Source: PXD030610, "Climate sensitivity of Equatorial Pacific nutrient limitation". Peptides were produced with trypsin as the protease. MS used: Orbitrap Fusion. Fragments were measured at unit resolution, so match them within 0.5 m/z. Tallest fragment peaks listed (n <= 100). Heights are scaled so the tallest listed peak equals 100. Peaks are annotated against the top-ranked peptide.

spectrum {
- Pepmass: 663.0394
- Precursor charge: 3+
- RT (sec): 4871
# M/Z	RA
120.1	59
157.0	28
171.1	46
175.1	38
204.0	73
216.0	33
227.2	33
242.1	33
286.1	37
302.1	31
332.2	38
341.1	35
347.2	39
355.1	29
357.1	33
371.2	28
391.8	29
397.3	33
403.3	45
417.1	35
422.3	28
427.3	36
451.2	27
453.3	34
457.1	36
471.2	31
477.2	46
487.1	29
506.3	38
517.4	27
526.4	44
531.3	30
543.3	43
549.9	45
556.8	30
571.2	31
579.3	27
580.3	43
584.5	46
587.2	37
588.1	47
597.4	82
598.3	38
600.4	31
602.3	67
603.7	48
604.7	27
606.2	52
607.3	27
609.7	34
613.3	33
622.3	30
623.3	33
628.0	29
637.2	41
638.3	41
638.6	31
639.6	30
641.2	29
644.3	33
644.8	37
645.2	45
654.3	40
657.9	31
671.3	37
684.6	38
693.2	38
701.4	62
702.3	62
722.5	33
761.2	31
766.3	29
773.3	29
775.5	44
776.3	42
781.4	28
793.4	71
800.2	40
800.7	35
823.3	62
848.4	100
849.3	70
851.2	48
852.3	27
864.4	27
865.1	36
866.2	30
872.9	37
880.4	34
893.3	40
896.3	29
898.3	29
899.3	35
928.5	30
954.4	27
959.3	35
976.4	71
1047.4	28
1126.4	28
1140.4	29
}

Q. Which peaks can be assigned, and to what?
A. 120.1 is immonium F | 204.0 is y(2) | 242.1 is b(2) | 332.2 is y(3) | 355.1 is b(3) | 403.3 is y(4) | 451.2 is b(4)-NH3 | 506.3 is b(9)^2 | 579.3 is b(5)-H2O | 597.4 is b(5) | 598.3 is b(5) M+1 | 602.3 is y(6) | 701.4 is y(7) | 793.4 is b(7) | 848.4 is y(8) | 849.3 is y(8) M+1 | 976.4 is y(9) | 1047.4 is y(10)

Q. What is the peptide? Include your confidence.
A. {"QILIEPVFAQFVQAAQGK": "99%"}